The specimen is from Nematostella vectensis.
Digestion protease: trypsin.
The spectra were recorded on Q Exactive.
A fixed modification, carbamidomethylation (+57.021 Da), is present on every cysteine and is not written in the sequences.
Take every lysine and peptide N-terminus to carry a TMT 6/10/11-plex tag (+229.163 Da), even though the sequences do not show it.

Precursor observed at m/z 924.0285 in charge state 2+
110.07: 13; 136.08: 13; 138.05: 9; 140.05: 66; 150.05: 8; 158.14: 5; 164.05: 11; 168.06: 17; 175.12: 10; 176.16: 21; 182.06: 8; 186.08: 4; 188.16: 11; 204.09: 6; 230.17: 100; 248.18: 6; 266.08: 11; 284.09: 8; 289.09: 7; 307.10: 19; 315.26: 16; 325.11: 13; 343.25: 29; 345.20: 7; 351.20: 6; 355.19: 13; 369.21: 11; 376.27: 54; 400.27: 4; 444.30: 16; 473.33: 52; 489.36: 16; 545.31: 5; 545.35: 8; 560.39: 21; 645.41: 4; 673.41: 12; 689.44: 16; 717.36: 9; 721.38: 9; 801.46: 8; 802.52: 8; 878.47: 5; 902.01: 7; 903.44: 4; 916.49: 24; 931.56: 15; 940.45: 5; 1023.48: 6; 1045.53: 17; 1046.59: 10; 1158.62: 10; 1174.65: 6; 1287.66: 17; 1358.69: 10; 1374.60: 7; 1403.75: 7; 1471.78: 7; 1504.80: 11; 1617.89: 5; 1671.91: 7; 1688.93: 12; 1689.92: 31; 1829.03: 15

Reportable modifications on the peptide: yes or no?
No reportable modification.

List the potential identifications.
1. LTTQQDEIEALK (0.99)

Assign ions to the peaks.
376.27: y1
489.36: y2
560.39: y3
689.44: y4
802.52: y5
931.56: y6
1046.59: y7
1174.65: y8
1403.75: y10
1504.80: y11
343.25: b1
444.30: b2
545.35: b3
673.41: b4
801.46: b5
916.49: b6
1045.53: b7
1158.62: b8
1287.66: b9
1358.69: b10
1471.78: b11
315.26: a1
645.41: a4
230.17: whole tag